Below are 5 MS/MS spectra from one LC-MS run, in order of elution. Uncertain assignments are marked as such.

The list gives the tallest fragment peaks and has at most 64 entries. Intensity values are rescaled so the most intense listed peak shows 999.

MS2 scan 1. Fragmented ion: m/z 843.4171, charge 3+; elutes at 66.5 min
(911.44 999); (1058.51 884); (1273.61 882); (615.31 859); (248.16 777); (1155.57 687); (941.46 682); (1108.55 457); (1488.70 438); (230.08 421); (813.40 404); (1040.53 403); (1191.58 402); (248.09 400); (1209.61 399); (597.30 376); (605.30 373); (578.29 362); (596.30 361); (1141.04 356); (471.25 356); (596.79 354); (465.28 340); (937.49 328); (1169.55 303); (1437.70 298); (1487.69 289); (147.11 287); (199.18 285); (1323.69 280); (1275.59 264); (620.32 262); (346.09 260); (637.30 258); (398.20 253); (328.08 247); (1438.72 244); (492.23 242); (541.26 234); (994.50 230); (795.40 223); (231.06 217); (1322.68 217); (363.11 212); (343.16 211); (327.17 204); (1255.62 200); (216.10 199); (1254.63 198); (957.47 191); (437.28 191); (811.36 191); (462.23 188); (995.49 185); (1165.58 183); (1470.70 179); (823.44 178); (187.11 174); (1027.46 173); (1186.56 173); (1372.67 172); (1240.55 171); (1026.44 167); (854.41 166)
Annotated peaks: 911.44: y8, 1058.51: y9, 1273.61: y11, 615.31: b7, 248.16: y2, 1155.57: b12, 941.46: b10, 1488.70: y13 M+1, 230.08: internal GGD, 813.40: b9, 1040.53: b11, 597.30: b7-H2O, 578.29: b12(2+), 471.25: b10(2+), 1169.55: y10-NH3, 1487.69: y13, 147.11: y1, 620.32: y5, 637.30: y11(2+), 398.20: b9-H2O(2+), 492.23: y4, 541.26: internal PTQVD, 795.40: b9-H2O, 343.16: internal QVD, 327.17: internal PTQ, 216.10: internal SQ, 1254.63: b13, 462.23: b10-H2O(2+), 187.11: internal VS, 1186.56: y10, 1372.67: y12, 854.41: y7
Plausible peptides:
#1 KLGGDGSPTQVDVSQFGSFKEDTK selected as M+1 [secure]
Backbone bonds with an ion: 14 of 23

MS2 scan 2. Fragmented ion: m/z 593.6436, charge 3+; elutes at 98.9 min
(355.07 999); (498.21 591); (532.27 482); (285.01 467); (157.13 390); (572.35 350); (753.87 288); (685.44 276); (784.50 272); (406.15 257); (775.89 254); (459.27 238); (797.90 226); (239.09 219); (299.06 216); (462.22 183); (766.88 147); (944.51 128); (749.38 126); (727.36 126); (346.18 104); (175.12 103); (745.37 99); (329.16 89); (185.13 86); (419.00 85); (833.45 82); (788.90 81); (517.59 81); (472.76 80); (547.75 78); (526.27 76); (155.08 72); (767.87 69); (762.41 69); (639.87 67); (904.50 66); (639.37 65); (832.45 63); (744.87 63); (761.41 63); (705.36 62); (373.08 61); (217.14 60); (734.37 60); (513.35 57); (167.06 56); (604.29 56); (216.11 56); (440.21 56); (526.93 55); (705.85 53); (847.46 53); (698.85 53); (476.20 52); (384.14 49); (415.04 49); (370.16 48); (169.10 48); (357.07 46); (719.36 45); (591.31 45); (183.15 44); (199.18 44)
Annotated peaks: 532.27: y15(3+), 157.13: a2, 572.35: y5, 685.44: y6, 784.50: y7, 459.27: y4, 797.90: y15(2+), 749.38: y14(2+), 346.18: y3, 175.12: y1, 329.16: y3-NH3, 185.13: b2, 788.90: y15-H2O(2+)
Plausible peptides:
#1 ALPGMGTTIDVILINGR with a calcium ion in place of two protons (+37.947 Da) (unlocalised) [probable]

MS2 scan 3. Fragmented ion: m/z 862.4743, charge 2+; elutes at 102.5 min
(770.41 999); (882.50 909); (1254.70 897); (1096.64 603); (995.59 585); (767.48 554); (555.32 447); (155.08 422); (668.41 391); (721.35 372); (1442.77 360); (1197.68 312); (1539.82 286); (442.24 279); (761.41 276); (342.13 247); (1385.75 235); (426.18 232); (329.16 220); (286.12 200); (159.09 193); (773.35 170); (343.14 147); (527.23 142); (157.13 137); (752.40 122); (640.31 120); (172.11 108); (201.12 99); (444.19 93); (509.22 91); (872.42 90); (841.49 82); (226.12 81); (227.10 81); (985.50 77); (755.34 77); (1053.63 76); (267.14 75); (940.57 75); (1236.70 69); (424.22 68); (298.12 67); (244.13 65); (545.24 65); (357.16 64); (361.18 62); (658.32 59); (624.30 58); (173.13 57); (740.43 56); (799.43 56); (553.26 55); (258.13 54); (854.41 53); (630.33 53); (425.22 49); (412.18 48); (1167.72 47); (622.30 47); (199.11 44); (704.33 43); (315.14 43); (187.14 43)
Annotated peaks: 770.41: y15(2+), 882.50: y8, 1254.70: y12, 1096.64: y10, 995.59: y9, 767.48: y7, 555.32: y5, 155.08: internal PG, 668.41: y6, 1442.77: y14, 1197.68: y11, 1539.82: y15, 442.24: y4, 761.41: y15-H2O(2+), 1385.75: y13, 329.16: y3, 286.12: internal PGM, 343.14: internal PGMG, 157.13: a2, 444.19: internal PGMGT, 1236.70: y12-H2O, 545.24: internal PGMGTT, 425.22: y4-NH3
Plausible peptides:
#1 ALPGMGTTIDVILIN(-17.03)GR [favoured]

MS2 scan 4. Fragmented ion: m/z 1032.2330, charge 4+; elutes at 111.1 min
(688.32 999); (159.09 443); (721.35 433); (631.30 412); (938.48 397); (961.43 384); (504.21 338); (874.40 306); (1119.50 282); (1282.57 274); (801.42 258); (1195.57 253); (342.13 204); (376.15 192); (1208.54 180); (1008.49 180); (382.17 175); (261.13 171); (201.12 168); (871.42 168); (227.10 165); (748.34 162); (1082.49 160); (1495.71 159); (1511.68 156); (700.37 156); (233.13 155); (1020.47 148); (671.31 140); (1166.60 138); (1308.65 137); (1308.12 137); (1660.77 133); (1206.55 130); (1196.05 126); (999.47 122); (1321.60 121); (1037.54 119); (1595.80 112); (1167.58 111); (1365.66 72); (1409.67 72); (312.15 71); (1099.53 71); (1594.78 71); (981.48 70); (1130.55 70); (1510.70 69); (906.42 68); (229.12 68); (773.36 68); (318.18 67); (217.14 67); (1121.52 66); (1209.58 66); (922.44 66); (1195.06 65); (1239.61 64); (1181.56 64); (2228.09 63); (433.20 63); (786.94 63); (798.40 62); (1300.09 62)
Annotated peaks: 688.32: y7, 159.09: Imm-W, 631.30: y6, 961.43: y9, 504.21: b4, 874.40: y8, 1119.50: y11, 1282.57: y12, 1195.57: b21(2+) M+1, 376.15: b3, 1208.54: b10, 261.13: b2, 201.12: internal SI, 748.34: b6, 1082.49: b19(2+), 233.13: a2, 671.31: y7-NH3, 1308.12: b23(2+), 1321.60: b11, 1365.66: b24(2+), 312.15: b3-CH4SO, 981.48: y18(2+), 1510.70: y14, 229.12: internal LD, 318.18: y3, 1195.06: b21(2+), 433.20: y4
Plausible peptides:
#1 M(+15.99)LDQPFMTDIIEASSISHMPQLIDIYSASWGPTDNGK selected as M+1 [probable]
Backbone bonds with an ion: 18 of 36

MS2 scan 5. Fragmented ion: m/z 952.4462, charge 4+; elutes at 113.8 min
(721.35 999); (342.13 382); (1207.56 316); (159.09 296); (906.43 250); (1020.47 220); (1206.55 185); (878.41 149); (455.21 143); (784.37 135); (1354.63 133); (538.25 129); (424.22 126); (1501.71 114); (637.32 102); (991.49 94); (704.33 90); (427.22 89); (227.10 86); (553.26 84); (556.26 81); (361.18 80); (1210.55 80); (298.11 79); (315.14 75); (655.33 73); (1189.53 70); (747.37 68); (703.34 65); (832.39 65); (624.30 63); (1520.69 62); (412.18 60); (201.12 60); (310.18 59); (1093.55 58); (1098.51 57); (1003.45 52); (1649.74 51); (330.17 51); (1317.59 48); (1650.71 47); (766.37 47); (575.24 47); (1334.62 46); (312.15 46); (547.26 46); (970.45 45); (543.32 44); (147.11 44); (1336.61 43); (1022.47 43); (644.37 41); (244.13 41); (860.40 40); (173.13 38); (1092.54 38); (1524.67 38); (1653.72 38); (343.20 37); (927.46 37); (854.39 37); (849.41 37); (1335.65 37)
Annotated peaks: 721.35: y6, 342.13: internal PED, 1207.56: b11, 159.09: Imm-W, 906.43: y8, 1020.47: y9, 1206.55: y10, 878.41: b8, 455.21: internal PEDI, 1354.63: b12, 424.22: y3, 1501.71: b13, 991.49: b9, 704.33: y6-NH3, 227.10: b2-NH3, 553.26: y4, 556.26: internal PEDIT, 361.18: y6(2+), 315.14: internal WQ, 655.33: internal PEDITV, 1189.53: y10-NH3, 747.37: b7, 703.34: y6-H2O, 832.39: y7-NH3, 624.30: y5, 1520.69: y12, 412.18: internal PAEN, 201.12: internal SL, 310.18: y2, 1093.55: b10 M+1, 1003.45: y9-NH3, 1649.74: y13, 330.17: internal ITD, 1317.59: y11-NH3, 575.24: internal PAENY, 1334.62: y11, 312.15: internal ITD-H2O, 147.11: y1, 244.13: b2, 860.40: b8-H2O, 173.13: internal SL-CO, 1092.54: b10, 343.20: b3, 849.41: y7
Plausible peptides:
#1 DKVSLTCMITDFFPEDITVEWQWNGQPAENYK selected as M+2 [secure]
Backbone bonds with an ion: 22 of 31

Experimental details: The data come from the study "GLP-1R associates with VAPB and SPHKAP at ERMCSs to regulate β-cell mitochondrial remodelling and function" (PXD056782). Species sampled: Rattus norvegicus. Sample details: material: beta cell line (insulinoma cells); extract: anti-FLAG co-immunoprecipitate, on-bead tryptic digest. The proteins had been digested by trypsin. Data were collected with HCD fragmentation on Q Exactive.